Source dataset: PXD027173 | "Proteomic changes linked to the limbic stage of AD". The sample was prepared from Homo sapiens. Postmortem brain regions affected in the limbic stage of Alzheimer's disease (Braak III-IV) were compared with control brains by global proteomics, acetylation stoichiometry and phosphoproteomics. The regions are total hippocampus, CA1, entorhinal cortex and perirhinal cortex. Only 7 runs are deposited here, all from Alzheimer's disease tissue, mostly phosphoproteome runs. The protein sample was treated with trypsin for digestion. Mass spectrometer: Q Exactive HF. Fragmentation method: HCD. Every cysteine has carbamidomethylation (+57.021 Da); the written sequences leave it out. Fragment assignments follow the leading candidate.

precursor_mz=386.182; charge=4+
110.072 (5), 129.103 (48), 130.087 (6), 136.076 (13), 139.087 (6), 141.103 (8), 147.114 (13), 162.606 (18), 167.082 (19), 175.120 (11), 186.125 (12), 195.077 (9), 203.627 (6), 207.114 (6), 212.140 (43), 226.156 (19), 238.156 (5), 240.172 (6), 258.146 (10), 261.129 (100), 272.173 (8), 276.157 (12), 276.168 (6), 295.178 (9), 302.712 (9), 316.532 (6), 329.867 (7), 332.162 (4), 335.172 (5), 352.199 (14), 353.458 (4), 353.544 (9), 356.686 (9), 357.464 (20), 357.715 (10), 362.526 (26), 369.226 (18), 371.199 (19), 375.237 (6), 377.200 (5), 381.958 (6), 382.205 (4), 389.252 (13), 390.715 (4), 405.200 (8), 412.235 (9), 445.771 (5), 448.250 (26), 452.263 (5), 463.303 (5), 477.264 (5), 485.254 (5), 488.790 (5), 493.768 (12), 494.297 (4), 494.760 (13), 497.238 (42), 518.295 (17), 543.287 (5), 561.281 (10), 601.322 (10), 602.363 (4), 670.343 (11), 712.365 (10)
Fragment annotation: y1 at 147.114; y2 at 276.157; y3 at 405.200; y5 at 601.322; y8 2+ at 497.238; b2 at 186.125; y1-H2O at 129.103; y1-NH3 at 130.087; y2-H2O at 258.146; y6-H3PO4 at 670.343; y8-H3PO4 2+ at 448.250; b4-H3PO4 at 352.199
Candidates: {"GKS(+79.97)PVPKS(+79.97)PVEEK": "almost certain"}
Chemical formula: C61H106N16O26P2 | Theoretical neutral mass: 1540.6939 Da | Explained intensity: 26% | Bonds covered: 6 of 12 | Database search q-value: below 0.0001 | Protein's organism: Homo sapiens